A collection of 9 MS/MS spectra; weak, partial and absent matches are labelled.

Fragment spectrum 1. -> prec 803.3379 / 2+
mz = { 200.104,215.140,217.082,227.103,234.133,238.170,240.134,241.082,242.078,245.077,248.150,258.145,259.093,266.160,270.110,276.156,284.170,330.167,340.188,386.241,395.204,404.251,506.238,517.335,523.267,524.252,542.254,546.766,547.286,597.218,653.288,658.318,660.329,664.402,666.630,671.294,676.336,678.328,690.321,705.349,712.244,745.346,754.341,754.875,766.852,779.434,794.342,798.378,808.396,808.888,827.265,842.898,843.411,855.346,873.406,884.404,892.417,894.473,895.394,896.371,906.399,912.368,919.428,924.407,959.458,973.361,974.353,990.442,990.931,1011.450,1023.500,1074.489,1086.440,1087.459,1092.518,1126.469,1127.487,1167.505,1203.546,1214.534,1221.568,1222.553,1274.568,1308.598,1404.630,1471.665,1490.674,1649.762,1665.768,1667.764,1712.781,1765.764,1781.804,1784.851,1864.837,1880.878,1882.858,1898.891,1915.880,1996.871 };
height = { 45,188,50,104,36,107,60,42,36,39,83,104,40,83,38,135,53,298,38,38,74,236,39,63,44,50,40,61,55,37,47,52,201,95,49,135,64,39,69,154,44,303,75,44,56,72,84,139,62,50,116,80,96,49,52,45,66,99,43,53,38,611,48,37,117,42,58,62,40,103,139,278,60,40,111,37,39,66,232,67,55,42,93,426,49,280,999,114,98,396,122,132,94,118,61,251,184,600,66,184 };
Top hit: QASES[Phospho]EDDFIKEK
Estimated probability: 0.99
Neutral mass: 1604.661 Da
Peaks accounted for:
mz,ion
200.104,b_2+
258.145,y_2-H2O+
270.110,b_3-NH3+
276.156,y_2+
386.241,y_3-H2O+
404.251,y_3+
517.335,y_4+
546.766,y_9-H3PO4++
664.402,y_5+
690.321,y_12-H3PO4++
754.341,precursor-H3PO4++
779.434,y_6+
794.342,precursor-H2O++
894.473,y_7+
1023.500,y_8+
1092.518,y_9-H3PO4+
1221.568,y_10-H3PO4+
1308.598,y_11-H3PO4+

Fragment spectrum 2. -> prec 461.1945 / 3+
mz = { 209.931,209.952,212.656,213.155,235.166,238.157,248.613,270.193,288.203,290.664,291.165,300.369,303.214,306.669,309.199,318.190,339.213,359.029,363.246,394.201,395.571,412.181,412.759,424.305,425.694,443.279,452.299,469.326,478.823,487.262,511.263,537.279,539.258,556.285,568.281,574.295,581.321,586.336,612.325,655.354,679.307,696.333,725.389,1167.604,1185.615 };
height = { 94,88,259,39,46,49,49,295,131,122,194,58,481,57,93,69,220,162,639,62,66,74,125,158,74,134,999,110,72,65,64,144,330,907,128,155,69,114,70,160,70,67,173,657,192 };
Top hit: RIS[Phospho]IC[Carbamidomethyl]SS[Phospho]DKR
Estimated probability: 0.80
Close rivals: RIS[Phospho]IC[Carbamidomethyl]S[Phospho]SDKR - 0.20
Too few site-determining ions to place the modification firmly.
Neutral mass: 1380.562 Da
Peaks accounted for (best match):
mz,ion
270.193,b_2+
303.214,y_2+
306.669,b_5-H3PO4++
339.213,b_3-H3PO4+
452.299,b_4-H3PO4+
487.262,y_4-H3PO4+
574.295,y_5-H3PO4+
612.325,b_5-H3PO4+

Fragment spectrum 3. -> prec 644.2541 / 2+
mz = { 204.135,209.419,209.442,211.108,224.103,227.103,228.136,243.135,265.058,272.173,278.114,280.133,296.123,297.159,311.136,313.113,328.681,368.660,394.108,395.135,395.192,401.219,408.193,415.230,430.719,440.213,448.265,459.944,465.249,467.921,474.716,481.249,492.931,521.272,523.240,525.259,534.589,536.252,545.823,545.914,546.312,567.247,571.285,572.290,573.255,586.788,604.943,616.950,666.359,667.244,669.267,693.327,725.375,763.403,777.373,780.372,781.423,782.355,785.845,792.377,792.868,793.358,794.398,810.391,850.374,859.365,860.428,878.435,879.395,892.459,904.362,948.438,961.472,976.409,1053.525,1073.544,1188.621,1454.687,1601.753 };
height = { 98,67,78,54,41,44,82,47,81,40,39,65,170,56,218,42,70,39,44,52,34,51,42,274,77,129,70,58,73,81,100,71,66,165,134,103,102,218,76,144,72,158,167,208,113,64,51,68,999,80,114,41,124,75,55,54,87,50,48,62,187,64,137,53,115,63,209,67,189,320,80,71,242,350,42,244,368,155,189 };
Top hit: SGPS[Phospho]PLSS[Phospho]PNGK
Estimated probability: 0.80
Close rivals: SGPS[Phospho]PLS[Phospho]SPNGK - 0.15
Too few site-determining ions to place the modification firmly.
Neutral mass: 1286.494 Da
Peaks accounted for (best match):
mz,ion
204.135,y_2+
224.103,b_3-H2O+
311.136,b_4-H3PO4+
408.193,b_5-H3PO4+
415.230,y_4+
474.716,y_9-H3PO4++
521.272,b_6-H3PO4+
523.240,y_10-H3PO4++
571.285,y_6-H3PO4+
669.267,y_6+
781.423,y_8-H3PO4+
782.355,y_7+
879.395,y_8+

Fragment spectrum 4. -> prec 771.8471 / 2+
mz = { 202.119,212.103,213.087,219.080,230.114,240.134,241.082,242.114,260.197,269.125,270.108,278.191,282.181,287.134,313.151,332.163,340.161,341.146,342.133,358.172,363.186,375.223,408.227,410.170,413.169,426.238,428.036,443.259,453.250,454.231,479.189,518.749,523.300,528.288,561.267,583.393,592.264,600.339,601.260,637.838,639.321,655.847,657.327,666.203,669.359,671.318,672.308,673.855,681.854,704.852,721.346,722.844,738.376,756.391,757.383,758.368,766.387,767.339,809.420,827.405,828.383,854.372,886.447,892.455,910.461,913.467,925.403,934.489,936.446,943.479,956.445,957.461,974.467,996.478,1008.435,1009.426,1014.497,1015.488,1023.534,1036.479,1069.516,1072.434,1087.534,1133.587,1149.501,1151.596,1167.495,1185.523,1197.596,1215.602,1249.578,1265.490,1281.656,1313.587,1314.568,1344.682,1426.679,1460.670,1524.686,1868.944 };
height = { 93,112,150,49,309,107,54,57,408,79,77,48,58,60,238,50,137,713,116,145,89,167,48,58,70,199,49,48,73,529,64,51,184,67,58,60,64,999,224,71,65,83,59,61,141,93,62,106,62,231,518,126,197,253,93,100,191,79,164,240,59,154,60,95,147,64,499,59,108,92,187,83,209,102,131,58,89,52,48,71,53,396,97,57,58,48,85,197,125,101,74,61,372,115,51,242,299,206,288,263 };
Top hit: QTGALM[Oxidation]ASS[Phospho]PQDIK
Estimated probability: 0.99
Neutral mass: 1541.680 Da
Peaks accounted for:
mz,ion
202.119,a_2+
212.103,b_2-H2O+
213.087,b_2-NH3+
219.080,internal M[Oxidation]A
230.114,b_2+
260.197,y_2+
269.125,b_3-H2O+
270.108,b_3-NH3+
287.134,b_3+
332.163,internal ALM[Oxidation]
340.161,b_4-H2O+
341.146,b_4-NH3+
358.172,b_4+
375.223,y_3+
453.250,b_5-H2O+
454.231,b_5-NH3+
600.339,y_5+
601.260,b_6-NH3+
669.359,y_6-H3PO4+
671.318,b_7-H2O+
672.308,b_7-NH3+
756.391,y_7-H3PO4+
767.339,y_6+
854.372,y_7+
925.403,y_8+
974.467,y_9-H3PO4+
1008.435,y_9-CH4SO+
1072.434,y_9+
1087.534,y_10-H3PO4+
1167.495,y_10-H2O+
1185.523,y_10+
1215.602,y_12-H3PO4+
1249.578,y_12-CH4SO+
1265.490,b_12-H2O+
1313.587,y_12+

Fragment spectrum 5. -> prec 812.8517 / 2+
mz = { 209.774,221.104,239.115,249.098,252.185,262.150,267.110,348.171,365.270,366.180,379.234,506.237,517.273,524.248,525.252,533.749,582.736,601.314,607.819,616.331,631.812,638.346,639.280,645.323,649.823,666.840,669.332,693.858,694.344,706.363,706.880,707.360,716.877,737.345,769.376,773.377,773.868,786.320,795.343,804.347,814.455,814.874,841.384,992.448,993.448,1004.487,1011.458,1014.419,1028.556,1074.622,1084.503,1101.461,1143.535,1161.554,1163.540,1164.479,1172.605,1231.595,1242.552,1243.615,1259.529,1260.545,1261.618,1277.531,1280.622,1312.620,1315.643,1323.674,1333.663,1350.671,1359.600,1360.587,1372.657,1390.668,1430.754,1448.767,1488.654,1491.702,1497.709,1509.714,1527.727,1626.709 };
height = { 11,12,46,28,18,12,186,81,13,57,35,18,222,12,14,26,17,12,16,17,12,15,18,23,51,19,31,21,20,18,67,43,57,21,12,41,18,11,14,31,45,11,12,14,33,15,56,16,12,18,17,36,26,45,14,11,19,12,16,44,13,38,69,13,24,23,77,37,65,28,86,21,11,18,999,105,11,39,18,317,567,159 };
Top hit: HEVSASTQST[Phospho]PASSR
Estimated probability: 0.45
Close rivals: HEVSASTQS[Phospho]TPASSR - 0.25; HEVSAST[Phospho]QSTPASSR - 0.15; HEVSAS[Phospho]TQSTPASSR - 0.05
Too few site-determining ions to place the modification firmly.
Neutral mass: 1623.689 Da
Peaks accounted for (best match):
mz,ion
239.115,a_2+
249.098,b_2-H2O+
262.150,y_2+
267.110,b_2+
348.171,b_3-H2O+
366.180,b_3+
506.237,b_5-H2O+
517.273,y_5+
524.248,b_5+
804.347,precursor-NH3++
1014.419,y_9+
1101.461,y_10+
1161.554,y_12-H3PO4+
1259.529,y_12+

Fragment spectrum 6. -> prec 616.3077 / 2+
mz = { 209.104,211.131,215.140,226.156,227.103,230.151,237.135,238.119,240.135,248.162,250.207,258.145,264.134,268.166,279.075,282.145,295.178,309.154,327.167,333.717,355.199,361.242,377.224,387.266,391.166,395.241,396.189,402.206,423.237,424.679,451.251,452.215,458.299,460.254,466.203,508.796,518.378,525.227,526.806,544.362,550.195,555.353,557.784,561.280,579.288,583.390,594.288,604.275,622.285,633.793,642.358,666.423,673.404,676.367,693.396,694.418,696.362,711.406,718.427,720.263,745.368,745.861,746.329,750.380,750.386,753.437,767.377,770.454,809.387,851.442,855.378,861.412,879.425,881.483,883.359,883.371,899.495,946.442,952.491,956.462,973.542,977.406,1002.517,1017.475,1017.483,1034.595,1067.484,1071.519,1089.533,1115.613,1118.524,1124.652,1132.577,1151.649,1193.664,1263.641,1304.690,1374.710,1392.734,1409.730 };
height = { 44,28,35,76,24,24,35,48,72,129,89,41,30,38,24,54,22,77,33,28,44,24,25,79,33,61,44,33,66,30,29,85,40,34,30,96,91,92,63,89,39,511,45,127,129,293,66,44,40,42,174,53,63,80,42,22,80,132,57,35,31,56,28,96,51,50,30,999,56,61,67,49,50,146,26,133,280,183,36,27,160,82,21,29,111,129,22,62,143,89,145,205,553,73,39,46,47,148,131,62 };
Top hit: ITAHSS[Phospho]PPLTK
Estimated probability: 0.60
Close rivals: ITAHS[Phospho]SPPLTK - 0.40
Too few site-determining ions to place the modification firmly.
Neutral mass: 1230.601 Da
Peaks accounted for (best match):
mz,ion
215.140,b_2+
230.151,y_2-H2O+
248.162,y_2+
268.166,b_3-H2O+
361.242,y_3+
395.241,a_4+
396.189,y_7-H2O++
423.237,b_4+
458.299,y_4+
460.254,y_9-H3PO4++
555.353,y_5+
579.288,b_6-H3PO4+
711.406,y_7-H3PO4+
809.387,y_7+
946.442,y_8+
1017.475,y_9+
1067.484,b_10-H2O+
1118.524,y_10+

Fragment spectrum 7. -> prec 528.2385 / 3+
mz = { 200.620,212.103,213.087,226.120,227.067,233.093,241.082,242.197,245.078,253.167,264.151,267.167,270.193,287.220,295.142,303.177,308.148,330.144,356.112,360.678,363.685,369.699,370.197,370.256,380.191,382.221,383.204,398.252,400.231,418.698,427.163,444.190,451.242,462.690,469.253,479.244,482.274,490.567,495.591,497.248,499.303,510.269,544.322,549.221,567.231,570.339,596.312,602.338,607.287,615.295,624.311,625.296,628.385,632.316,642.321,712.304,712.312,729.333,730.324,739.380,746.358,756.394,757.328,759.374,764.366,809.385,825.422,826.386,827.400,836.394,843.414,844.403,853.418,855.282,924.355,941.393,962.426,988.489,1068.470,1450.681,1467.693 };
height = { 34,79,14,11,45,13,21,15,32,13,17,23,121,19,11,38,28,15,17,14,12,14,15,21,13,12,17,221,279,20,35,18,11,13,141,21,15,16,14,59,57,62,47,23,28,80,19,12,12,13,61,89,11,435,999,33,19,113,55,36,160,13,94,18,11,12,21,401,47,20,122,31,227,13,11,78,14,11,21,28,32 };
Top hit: RLQEDPNYS[Phospho]PQR
Estimated probability: 0.99
Neutral mass: 1581.694 Da
Peaks accounted for:
mz,ion
200.620,y_3++
212.103,internal PN
213.087,internal DP
226.120,internal PQ
227.067,internal ED-H2O
242.197,a_2+
245.078,internal ED
253.167,b_2-NH3+
264.151,b_4++
270.193,b_2+
303.177,y_2+
370.256,a_3+
382.221,y_3-H2O+
383.204,y_3-NH3+
398.252,b_3+
400.231,y_3+
418.698,b_7-NH3++
462.690,y_7-NH3++
469.253,y_4-H3PO4+
510.269,b_4-NH3+
549.221,y_4-H2O+
567.231,y_4+
624.311,b_5-H2O+
625.296,b_5-NH3+
632.316,y_5-H3PO4+
642.321,b_5+
739.380,b_6+
746.358,y_6-H3PO4+
825.422,a_7+
836.394,b_7-NH3+
843.414,y_7-H3PO4+
853.418,b_7+
924.355,y_7-NH3+
941.393,y_7+

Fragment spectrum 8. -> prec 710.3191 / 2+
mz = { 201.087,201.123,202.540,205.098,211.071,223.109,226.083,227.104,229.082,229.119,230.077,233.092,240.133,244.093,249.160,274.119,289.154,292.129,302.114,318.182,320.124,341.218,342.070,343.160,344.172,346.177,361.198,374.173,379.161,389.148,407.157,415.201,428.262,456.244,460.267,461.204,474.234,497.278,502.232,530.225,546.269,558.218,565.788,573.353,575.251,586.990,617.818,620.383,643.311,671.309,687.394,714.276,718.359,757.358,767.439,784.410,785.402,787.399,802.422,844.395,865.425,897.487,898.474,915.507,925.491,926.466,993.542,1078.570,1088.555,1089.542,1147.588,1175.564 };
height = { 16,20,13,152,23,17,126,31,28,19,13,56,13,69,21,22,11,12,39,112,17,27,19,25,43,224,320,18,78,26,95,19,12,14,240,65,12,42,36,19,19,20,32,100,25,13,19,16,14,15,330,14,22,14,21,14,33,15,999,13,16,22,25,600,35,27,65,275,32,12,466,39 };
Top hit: SSS[Phospho]YLDNLVWR
Estimated probability: 0.70
Close rivals: SS[Phospho]SYLDNLVWR - 0.25; S[Phospho]SSYLDNLVWR - 0.05
Too few site-determining ions to place the modification firmly.
Neutral mass: 1418.624 Da
Peaks accounted for (best match):
mz,ion
201.123,internal LD-CO
229.119,internal LD
230.077,internal DN
244.093,b_3-H3PO4+
342.070,b_3+
343.160,internal LDN
344.172,y_2-NH3+
361.198,y_2+
407.157,b_4-H3PO4+
456.244,internal LDNL
460.267,y_3+
573.353,y_4+
617.818,y_10-H3PO4++
687.394,y_5+
784.410,y_6-H2O+
785.402,y_6-NH3+
802.422,y_6+
897.487,y_7-H2O+
898.474,y_7-NH3+
915.507,y_7+
1078.570,y_8+
1147.588,y_9-H3PO4+

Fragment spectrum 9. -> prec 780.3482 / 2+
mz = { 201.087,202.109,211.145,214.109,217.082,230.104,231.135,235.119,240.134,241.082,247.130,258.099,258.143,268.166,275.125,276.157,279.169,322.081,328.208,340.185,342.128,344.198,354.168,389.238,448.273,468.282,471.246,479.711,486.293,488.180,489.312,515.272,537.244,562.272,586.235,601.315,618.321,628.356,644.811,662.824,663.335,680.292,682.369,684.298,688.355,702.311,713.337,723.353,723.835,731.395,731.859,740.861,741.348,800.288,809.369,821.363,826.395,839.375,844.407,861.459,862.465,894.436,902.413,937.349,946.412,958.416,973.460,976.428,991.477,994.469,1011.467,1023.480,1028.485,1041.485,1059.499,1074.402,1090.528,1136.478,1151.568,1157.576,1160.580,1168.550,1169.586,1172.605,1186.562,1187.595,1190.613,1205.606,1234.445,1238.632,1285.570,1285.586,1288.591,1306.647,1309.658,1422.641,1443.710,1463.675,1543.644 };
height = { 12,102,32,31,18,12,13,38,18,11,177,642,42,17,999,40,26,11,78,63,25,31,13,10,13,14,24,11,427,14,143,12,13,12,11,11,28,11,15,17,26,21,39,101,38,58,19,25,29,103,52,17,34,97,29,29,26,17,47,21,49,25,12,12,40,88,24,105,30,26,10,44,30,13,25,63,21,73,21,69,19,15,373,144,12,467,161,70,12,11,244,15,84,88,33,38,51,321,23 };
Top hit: HHPVFS[Phospho]SSDPLEK
Estimated probability: 0.60
Close rivals: HHPVFSS[Phospho]SDPLEK - 0.35
Too few site-determining ions to place the modification firmly.
Neutral mass: 1558.682 Da
Peaks accounted for (best match):
mz,ion
211.145,internal PL
235.119,internal HP
247.130,a_2+
258.143,y_2-H2O+
275.125,b_2+
276.157,y_2+
340.185,internal PLE
344.198,internal PVF
354.168,b_3-H2O+
389.238,y_3+
468.282,y_4-H2O+
471.246,b_4+
486.293,y_4+
537.244,b_10-H3PO4++
586.235,b_10++
601.315,y_5+
618.321,b_5+
662.824,y_12-H3PO4++
688.355,y_6+
844.407,y_8-H3PO4+
976.428,b_9-H3PO4+
991.477,y_9-H3PO4+
1074.402,b_9+
1090.528,y_10-H3PO4+
1186.562,b_11-H3PO4+
1187.595,y_11-H3PO4+
1285.570,y_11+
1422.641,y_12+

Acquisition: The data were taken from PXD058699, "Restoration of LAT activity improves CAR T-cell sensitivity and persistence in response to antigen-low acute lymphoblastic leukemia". Origin (species): Homo sapiens. The study asks why CD22BBz CAR T-cells respond poorly to antigen-low leukemia, using SILAC phosphoproteomics. CD22BBz CAR Jurkat cells were co-incubated for 15 minutes with NALM6 cells expressing wild-type or low CD22. Heavy and light CAR-Jurkat cells were mixed per replicate, with label-flip in two of four replicates. Proteins were proteolysed with trypsin. MS/MS acquired on Q Exactive HF-X. Note that fragments of known charge are reported as if singly charged.